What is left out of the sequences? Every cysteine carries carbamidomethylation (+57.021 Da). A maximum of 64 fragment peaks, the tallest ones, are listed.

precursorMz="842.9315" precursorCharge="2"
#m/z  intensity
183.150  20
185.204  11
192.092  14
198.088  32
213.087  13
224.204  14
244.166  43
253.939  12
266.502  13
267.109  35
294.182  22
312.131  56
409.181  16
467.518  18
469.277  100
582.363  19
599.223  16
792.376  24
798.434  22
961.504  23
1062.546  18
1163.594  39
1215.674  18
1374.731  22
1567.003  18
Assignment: (+26.02)-NGNPITTYTDIPGAPK, probability 0.90
Precursor mass error: +1.0 ppm | Backbone bonds with an ion: 10 of 15 | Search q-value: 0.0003 | Organism: Flavobacterium johnsoniae | Order not fixed by the main ion series: N1-G2, T9-D10, P12-A14, P15-K16
Peak annotations:
- y5, 469.28
- b3, 312.13
- y2, 244.17
- y11, 1163.59
- b2, 198.09
- y9, 961.50
- y8, 798.43
- y6, 582.36
- y10, 1062.55
- b4, 409.18

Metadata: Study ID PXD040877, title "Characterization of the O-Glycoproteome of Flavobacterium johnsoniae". Organism of origin: Flavobacterium johnsoniae UW101. Conditions of this sample: strain: UW101; extract: SDS-PAGE gel bands, trypsin digest. The peptides result from digestion with trypsin. Acquisition instrument: Orbitrap Fusion Lumos.